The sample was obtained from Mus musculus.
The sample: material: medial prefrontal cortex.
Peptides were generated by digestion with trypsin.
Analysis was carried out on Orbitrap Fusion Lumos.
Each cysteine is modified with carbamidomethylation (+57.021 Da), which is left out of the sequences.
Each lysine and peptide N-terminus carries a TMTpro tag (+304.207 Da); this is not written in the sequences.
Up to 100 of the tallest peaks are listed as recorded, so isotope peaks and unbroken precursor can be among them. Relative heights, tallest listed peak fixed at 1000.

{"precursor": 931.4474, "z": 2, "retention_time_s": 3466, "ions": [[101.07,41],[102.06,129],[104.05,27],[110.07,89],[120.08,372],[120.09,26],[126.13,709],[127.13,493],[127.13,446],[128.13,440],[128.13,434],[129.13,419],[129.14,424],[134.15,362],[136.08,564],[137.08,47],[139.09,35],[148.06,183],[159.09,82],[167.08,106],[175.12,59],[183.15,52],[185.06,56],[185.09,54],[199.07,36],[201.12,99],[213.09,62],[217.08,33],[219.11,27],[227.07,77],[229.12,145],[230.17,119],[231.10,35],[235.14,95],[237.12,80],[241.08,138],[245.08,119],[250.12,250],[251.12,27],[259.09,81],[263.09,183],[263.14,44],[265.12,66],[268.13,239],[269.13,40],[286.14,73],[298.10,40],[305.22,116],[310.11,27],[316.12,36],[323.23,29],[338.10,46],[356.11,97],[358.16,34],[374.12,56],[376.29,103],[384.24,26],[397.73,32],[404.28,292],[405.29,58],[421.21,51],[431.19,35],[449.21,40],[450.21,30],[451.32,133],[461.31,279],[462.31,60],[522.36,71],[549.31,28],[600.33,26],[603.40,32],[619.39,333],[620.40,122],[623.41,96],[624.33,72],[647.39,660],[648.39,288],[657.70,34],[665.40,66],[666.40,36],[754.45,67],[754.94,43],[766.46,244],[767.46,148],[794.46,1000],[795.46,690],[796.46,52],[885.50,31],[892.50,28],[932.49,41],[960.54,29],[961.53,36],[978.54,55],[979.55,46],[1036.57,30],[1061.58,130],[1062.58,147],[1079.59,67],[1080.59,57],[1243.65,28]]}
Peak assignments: 148.06 -> y1+; 263.09 -> y2+; 404.28 -> b1+; 461.31 -> b2+; 647.39 -> b3+; 794.46 -> b4+; 978.54 -> b6+; 1079.59 -> b7+; 245.08 -> y2-H2O+; 374.12 -> y3-H2O+; 960.54 -> b6-H2O+; 1061.58 -> b7-H2O+; 376.29 -> a1+; 619.39 -> a3+; 766.46 -> a4+; 167.08 -> int. PS-H2O; 185.09 -> int. PS; 201.12 -> int. VE-CO; 229.12 -> int. VE; 231.10 -> int. EE-CO; 235.14 -> int. YV-CO; 237.12 -> int. TY-CO; 241.08 -> int. EE-H2O; 259.09 -> int. EE; 263.14 -> int. YV; 265.12 -> int. TY; 268.13 -> int. PST-H2O; 286.14 -> int. PST; 358.16 -> int. VEE; 449.21 -> int. PSTY; 102.06 -> immonium E; 120.08 -> immonium F; 136.08 -> immonium Y; 159.09 -> immonium W; 305.22 -> intact tag; 126.13 -> tag reporter; 127.13 -> tag reporter; 127.13 -> tag reporter; 128.13 -> tag reporter; 128.13 -> tag reporter; 129.13 -> tag reporter; 129.14 -> tag reporter; 134.15 -> tag reporter; 137.08 -> immonium Y isotope; 269.13 -> int. PST-H2O isotope; 405.29 -> b1+ isotope; 462.31 -> b2+ isotope; 620.40 -> a3+ isotope; 648.39 -> b3+ isotope; 767.46 -> a4+ isotope; 795.46 -> b4+ isotope; 796.46 -> b4+ 2nd isotope; 979.55 -> b6+ isotope; 1062.58 -> b7-H2O+ isotope; 1080.59 -> b7+ isotope
Proposed peptide: VGWFPSTYVEEDE
Confidence: near certain, 99%
Precursor mass error: +3.2 ppm | Bonds covered: 8 of 12 | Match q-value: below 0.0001 | Protein match: Guanine nucleotide exchange factor VAV3 (Vav3, Q9R0C8) | Position in protein: 835-847 | Species: Mus musculus | Neutral mass: 1860.880 Da | Order not fixed by the main ion series: P5-S6, Y8-E11